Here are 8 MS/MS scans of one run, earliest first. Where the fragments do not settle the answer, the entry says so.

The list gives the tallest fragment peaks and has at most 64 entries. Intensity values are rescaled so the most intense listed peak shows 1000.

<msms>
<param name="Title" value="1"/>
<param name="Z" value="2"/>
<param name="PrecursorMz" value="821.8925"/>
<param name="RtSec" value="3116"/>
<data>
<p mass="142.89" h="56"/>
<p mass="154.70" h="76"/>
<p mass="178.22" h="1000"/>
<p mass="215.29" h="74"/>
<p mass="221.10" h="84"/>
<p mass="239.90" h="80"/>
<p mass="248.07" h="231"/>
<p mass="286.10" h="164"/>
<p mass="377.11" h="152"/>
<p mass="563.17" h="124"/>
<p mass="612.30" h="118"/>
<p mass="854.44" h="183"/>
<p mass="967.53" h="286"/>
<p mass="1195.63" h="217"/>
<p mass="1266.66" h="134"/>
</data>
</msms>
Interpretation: SC(cam)EADILK(gg)NTSYK
Chance of being right: 98%
Peak assignments: 612.30 y5+, 854.44 y6+, 967.53 y7+, 1195.63 y9+, 1266.66 y10+, 248.07 b2+, 377.11 b3+, 563.17 b5+

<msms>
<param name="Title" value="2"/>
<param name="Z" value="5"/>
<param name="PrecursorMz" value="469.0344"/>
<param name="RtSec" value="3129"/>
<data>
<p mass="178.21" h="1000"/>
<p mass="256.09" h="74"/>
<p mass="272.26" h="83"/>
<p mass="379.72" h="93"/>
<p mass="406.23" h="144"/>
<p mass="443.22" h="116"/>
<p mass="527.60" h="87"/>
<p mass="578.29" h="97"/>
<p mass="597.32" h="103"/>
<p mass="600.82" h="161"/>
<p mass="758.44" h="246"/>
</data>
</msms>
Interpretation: GSEFMFEK(gg)APAHHPAAISTAK
Chance of being right: 60%
Peak assignments: 406.23 y4+, 758.44 y8+, 379.72 y8++, 600.82 y12++, 597.32 y16+++, 256.09 b3-H2O+, 443.22 internal EK(gg)A

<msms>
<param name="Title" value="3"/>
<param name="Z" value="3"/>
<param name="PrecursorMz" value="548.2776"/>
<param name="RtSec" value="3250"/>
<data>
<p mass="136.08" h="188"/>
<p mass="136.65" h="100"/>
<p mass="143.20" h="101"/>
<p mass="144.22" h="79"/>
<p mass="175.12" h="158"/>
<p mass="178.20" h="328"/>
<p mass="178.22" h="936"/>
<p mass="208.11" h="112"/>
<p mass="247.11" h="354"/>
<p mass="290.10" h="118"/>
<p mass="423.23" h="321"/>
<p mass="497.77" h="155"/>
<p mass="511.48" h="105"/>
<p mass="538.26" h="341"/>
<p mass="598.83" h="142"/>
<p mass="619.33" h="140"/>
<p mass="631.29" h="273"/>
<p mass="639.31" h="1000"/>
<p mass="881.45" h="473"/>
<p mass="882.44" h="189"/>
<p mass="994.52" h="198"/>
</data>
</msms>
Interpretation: QYAGTGALK(gg)TDFTR
Chance of being right: 90%
Peak assignments: 175.12 y1+, 423.23 y3+, 538.26 y4+, 639.31 y5+, 881.45 y6+, 994.52 y7+, 497.77 y7++, 631.29 b7-H2O+, 136.08 imm(Y)

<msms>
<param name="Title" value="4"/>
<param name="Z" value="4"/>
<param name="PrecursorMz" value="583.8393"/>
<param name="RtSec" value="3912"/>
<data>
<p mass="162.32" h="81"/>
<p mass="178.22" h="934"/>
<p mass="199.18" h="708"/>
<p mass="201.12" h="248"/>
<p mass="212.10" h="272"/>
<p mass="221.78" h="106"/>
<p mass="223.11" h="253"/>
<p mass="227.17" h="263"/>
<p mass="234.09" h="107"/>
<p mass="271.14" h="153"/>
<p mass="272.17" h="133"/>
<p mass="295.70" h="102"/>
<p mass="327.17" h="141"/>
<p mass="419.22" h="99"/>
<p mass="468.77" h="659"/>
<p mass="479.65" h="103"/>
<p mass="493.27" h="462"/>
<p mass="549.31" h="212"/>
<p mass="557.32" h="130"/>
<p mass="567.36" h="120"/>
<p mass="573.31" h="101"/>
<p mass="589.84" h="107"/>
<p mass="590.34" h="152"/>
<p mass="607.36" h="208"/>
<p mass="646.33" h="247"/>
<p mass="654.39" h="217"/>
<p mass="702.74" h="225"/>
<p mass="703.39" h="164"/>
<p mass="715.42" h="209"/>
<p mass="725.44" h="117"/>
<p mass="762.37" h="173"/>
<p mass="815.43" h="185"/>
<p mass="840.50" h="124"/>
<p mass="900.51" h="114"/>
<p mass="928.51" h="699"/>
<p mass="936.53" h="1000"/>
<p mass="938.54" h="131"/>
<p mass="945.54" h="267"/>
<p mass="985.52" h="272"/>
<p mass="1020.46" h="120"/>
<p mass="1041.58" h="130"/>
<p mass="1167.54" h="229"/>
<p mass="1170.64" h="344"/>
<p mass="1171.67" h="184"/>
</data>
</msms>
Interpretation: ILSTIDRELLK(gg)PNASVALHK
Chance of being right: 90%
Peak assignments: 567.36 y5+, 654.39 y6+, 725.44 y7+, 936.53 y9+, 468.77 y9++, 589.84 y10++, 702.74 y18+++, 227.17 b2+, 928.51 b8+, 1041.58 b9+, 199.18 a2+, 900.51 a8+, 590.34 y10++ M+1

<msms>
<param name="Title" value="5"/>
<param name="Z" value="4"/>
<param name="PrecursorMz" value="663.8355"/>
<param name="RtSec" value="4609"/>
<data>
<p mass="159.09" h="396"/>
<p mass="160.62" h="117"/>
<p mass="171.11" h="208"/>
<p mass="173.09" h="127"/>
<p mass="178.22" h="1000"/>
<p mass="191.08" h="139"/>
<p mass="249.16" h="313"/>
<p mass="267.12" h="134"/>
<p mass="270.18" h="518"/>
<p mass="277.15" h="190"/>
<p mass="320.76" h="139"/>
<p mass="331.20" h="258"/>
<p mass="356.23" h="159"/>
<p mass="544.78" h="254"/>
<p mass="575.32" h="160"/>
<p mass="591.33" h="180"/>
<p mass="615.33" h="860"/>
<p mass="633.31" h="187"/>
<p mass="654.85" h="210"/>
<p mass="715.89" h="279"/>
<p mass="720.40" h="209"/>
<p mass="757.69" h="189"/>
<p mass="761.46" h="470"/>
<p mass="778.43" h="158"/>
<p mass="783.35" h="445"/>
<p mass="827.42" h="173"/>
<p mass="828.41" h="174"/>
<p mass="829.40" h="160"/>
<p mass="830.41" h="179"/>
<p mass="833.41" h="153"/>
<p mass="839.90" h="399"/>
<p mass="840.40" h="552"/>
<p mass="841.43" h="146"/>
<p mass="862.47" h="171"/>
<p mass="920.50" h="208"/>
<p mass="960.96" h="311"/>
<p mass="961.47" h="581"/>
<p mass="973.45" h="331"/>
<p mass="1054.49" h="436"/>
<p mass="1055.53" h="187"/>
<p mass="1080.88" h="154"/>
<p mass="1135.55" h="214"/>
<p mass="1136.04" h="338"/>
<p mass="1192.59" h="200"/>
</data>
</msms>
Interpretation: LGVLYWK(gg)LDADKYENDPELEK
Chance of being right: 90%
Peak assignments: 615.33 y5+, 973.45 y8+, 783.35 y13++, 839.90 y14++, 960.96 y15++, 1135.55 y17++, 171.11 b2+, 270.18 b3+, 159.09 imm(W), 840.40 y14++ M+1, 961.47 y15++ M+1

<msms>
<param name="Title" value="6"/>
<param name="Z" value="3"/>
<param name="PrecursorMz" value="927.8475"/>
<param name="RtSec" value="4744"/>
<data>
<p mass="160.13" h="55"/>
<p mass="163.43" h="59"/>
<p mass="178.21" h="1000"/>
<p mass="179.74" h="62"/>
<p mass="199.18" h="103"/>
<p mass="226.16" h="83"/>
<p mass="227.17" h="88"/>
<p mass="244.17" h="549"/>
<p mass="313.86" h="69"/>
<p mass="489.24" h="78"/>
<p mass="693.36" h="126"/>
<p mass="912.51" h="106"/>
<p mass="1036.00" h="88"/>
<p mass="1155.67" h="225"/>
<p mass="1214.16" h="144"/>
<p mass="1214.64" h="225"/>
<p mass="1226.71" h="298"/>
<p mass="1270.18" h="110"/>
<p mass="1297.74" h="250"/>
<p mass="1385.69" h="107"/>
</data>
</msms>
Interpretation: LIQPDHPQISQQVAASLEK(gg)NLIPK
Chance of being right: 90%
Peak assignments: 244.17 y2+, 1155.67 y9+, 1226.71 y10+, 1297.74 y11+, 1214.16 y21++, 227.17 b2+, 693.36 b12++, 199.18 a2+

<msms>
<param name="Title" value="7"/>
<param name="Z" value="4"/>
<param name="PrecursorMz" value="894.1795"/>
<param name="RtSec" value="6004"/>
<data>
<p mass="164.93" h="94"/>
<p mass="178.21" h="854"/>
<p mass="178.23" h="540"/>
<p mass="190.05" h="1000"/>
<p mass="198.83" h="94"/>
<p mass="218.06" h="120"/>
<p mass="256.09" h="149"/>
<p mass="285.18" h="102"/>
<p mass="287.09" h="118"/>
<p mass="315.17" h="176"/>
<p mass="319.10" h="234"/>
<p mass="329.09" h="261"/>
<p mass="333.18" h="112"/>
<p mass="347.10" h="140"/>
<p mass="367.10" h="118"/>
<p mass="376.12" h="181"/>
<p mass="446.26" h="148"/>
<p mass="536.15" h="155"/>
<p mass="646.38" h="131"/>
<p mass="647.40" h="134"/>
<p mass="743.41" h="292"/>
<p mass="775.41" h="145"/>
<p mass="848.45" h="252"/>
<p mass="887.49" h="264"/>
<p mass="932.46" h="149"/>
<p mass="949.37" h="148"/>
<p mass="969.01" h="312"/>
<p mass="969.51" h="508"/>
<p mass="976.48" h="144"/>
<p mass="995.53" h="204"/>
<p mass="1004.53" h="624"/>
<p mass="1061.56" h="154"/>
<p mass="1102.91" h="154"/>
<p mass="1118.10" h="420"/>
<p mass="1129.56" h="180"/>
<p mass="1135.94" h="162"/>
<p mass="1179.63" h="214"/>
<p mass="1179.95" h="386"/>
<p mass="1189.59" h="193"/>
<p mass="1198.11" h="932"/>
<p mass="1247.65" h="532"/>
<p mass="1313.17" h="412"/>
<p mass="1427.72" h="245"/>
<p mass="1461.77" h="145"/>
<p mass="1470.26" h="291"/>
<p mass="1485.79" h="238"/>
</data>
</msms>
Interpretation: (ac)-M(ox)EGC(cam)VSNLMVC(cam)NLAYSGKLEELK(gg)ESILADK
Chance of being right: 80%
Not ruled out: (ac)-M(ox)EGC(cam)VSNLMVC(cam)NLAYSGK(gg)LEELKESILADK (confidence 20%)
Peak assignments under the best match: 333.18 y3+, 446.26 y4+, 646.38 y6+, 887.49 y15++, 969.01 y16++, 1004.53 y17++, 1118.10 y19++, 1198.11 y20++, 1247.65 y21++, 1313.17 y22++, 1470.26 y25++, 190.05 b1+, 319.10 b2+, 376.12 b3+, 536.15 b4+, 949.37 b8+, 315.17 y3-H2O+, 995.53 y17-H2O++, 1189.59 y20-NH3++, 218.06 internal GC(cam), 329.09 internal EGC(cam)-H2O, 347.10 internal EGC(cam), 969.51 y16++ M+1

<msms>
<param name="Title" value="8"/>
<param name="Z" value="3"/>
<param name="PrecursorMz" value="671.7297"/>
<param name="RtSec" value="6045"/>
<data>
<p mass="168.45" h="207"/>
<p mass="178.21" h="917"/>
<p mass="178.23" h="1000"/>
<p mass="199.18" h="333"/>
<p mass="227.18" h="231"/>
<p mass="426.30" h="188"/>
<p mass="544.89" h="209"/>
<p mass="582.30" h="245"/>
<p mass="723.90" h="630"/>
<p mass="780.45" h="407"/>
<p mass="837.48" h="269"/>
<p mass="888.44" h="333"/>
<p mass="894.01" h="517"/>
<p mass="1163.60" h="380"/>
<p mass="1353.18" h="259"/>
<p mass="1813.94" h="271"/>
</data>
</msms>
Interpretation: LLNILGLIFKGPAASTQEK
Chance of being right: 90%
Peak assignments: 888.44 y9+, 1163.60 y11+, 582.30 y11++, 723.90 y14++, 780.45 y15++, 894.01 y17++, 227.18 b2+, 199.18 a2+

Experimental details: Sample species: Homo sapiens. Experimental condition: strain: HEK293T; material: cells; genotype: mysterin RING finger mutant (H4014N) overexpression; extract: K-ε-GG ubiquitin remnant peptide enrichment. The sample was digested using trypsin. Instrument used: Orbitrap Fusion Lumos. Fragmentation used: HCD.